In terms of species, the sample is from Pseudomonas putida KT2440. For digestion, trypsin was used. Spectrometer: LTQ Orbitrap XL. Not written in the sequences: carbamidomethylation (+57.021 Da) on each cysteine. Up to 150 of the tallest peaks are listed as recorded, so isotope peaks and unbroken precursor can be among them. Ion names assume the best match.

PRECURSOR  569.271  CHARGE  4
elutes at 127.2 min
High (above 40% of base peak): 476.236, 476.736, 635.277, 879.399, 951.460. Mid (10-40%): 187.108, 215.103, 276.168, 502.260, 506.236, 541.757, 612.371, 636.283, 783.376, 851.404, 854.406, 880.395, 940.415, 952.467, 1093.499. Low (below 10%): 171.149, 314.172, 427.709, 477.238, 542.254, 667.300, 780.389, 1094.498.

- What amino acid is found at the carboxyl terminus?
  Arginine, written R.

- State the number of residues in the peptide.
  Its length is 20 residues.

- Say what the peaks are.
  276.168 (y2) | 502.260 (y4) | 783.376 (y7) | 854.406 (y8) | 427.709 (y8^2) | 951.460 (y9) | 476.236 (y9^2) | 541.757 (y10^2) | 506.236 (b4) | 635.277 (b5) | 879.399 (b7) | 1093.499 (b9) | 851.404 (a7) | 187.108 (int VD-CO) | 215.103 (int VD) | 314.172 (int VDV) | 476.736 (y9^2 13C) | 477.238 (y9^2 13C2) | 542.254 (y10^2 13C) | 636.283 (b5 13C) | 880.395 (b7 13C) | 952.467 (y9 13C) | 1094.498 (b9 13C)

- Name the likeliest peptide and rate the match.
  RYADEPFVDVMPAGSHPETR [0.99]

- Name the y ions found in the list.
  y2, y4, y7, y8, y9 and y10.

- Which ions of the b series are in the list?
  b4, b5, b7 and b9.